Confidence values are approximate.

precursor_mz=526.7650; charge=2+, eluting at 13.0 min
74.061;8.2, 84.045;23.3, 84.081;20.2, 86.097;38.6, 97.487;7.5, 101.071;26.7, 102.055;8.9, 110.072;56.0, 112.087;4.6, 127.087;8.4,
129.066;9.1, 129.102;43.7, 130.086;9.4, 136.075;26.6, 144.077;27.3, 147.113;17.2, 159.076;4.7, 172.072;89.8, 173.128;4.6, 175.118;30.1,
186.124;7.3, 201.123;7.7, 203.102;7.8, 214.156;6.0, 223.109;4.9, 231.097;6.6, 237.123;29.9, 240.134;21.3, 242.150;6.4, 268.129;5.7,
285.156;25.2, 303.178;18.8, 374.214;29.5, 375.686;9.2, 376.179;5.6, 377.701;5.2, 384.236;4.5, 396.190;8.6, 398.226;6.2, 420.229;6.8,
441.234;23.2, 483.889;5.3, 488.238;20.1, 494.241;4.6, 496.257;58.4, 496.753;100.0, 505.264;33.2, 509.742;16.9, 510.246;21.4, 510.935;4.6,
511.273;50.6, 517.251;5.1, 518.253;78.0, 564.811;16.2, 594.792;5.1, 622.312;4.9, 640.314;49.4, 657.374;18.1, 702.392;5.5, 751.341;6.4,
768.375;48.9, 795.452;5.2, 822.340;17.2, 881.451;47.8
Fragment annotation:
- 175.12: y1
- 303.18: y2
- 374.21: y3
- 511.27: y4
- 640.31: y5
- 768.38: y6
- 881.45: y7
- 441.23: y7^2
- 172.07: b1
- 285.16: b2
- 494.24: y4-17
- 622.31: y5-18
- 751.34: y6-17
- 376.18: y6-17^2
- 268.13: b2-17
- 396.19: b3-17
- 144.08: a1
- 518.25: parent-17^2
- 214.16: LQ-28 internal
- 242.15: LQ internal
- 84.05: Imm-E-18
- 86.10: Imm-L/I
- 101.07: Imm-Q
- 102.06: Imm-E
- 110.07: Imm-H
- 112.09: Imm-R-17
Ranking:
* [+43.0058]-QLQEHAQR (prob. 0.99)
PTMs: carbamylation on the N-terminus
Calculated mass: 1051.5159 Da
Precursor mass error: -0.4 ppm
Share of listed intensity explained: 54%
Cleavages seen: 7 of 7
Protein match: Zinc finger and BTB domain-containing protein 1 (ZBTB1, Q9Y2K1)
Precursor neutral mass: 1051.515 Da
Residues the ladder does not order: none

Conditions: This sample is of Homo sapiens origin. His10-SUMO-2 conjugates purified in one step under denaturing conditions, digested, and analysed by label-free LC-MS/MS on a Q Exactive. Recorded for this sample: strain: U2OS; treatment: hydroxyurea; time: 24 h; extract: His10-SUMO-2 conjugate purification (denaturing). Digestion was done with trypsin. Precursors were fragmented using HCD.